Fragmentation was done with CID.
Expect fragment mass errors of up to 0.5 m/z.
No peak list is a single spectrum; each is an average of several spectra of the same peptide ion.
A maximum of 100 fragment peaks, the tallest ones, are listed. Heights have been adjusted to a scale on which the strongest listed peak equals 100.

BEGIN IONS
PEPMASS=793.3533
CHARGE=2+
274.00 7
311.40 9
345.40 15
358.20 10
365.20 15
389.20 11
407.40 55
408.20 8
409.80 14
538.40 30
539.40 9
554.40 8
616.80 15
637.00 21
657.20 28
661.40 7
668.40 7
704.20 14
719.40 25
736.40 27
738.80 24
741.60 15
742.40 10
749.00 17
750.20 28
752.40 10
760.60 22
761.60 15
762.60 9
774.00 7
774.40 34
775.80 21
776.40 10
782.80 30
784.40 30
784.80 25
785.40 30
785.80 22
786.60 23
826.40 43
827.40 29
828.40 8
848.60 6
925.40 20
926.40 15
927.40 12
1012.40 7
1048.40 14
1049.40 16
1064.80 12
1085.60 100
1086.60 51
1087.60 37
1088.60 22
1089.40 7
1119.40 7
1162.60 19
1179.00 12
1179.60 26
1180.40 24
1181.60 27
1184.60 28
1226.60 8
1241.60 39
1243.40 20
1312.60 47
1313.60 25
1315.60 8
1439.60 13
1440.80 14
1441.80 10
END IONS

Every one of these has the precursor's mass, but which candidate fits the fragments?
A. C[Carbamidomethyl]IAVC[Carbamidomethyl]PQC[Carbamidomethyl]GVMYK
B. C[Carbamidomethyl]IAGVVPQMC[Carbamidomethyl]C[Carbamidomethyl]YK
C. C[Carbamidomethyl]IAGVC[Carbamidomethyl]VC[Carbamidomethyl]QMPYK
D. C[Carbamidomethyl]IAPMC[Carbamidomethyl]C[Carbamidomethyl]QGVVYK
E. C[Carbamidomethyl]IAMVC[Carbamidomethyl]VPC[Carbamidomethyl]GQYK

It is C, C[Carbamidomethyl]IAGVC[Carbamidomethyl]VC[Carbamidomethyl]QMPYK. Matches (b and y ions) = 6 for A, 9 for B, 16 for C, 6 for D and 7 for E.

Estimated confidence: 99%
Peak annotations: 1085.60 -> y8 | 407.40 -> y3 | 1086.60 -> y8 13C | 1312.60 -> y11 | 826.40 -> y6 | 1241.60 -> y10 | 784.40 -> precursor-H2O++ | 538.40 -> y4 | 827.40 -> y6 13C | 1184.60 -> y9 | 1179.60 -> b10 | 1313.60 -> y11 13C | 1180.40 -> b10 13C | 925.40 -> y7 | 1162.60 -> b10-NH3 | 926.40 -> y7 13C | 1048.40 -> b9 | 1439.60 -> b12 | 539.40 -> y4 13C | 408.20 -> y3 13C | 661.40 -> b6